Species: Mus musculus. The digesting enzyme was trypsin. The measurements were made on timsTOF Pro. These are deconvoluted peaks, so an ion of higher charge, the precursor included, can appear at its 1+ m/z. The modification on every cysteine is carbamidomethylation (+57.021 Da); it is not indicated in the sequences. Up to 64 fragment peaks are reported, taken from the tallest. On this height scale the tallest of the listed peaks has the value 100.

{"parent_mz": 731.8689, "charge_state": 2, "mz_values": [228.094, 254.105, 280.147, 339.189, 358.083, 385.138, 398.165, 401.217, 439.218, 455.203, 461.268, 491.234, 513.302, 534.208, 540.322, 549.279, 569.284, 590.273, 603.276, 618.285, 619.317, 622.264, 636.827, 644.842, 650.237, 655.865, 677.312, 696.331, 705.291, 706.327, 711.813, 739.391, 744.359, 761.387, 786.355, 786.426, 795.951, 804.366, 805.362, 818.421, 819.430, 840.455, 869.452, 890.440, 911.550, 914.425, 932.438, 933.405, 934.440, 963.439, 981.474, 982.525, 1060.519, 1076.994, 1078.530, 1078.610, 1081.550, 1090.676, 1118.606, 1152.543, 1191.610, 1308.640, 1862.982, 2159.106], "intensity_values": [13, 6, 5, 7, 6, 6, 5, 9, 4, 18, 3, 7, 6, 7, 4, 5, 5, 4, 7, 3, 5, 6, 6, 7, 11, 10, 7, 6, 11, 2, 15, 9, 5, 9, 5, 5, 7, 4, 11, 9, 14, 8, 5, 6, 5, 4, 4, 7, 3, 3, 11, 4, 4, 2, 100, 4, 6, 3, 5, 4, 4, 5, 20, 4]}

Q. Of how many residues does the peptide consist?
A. It has 13 residues.

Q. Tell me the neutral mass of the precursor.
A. Applying (m/z − 1.00728) × 2 yields 1461.723 Da.

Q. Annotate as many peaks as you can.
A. int PYGH 455.203; y(4) 461.268; y(8)(2+) 491.234; y(11)(2+) 644.842; int PYGHYS 705.291; y(6)-17 744.359; y(6) 761.387; y(7) 818.421; y(8) 981.474; y(9)-18 1060.519; y(9) 1078.530; y(10) 1191.610

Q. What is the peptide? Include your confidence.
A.
* SSPLPYGHYSVQK (confidence 99%)

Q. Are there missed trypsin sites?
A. Zero.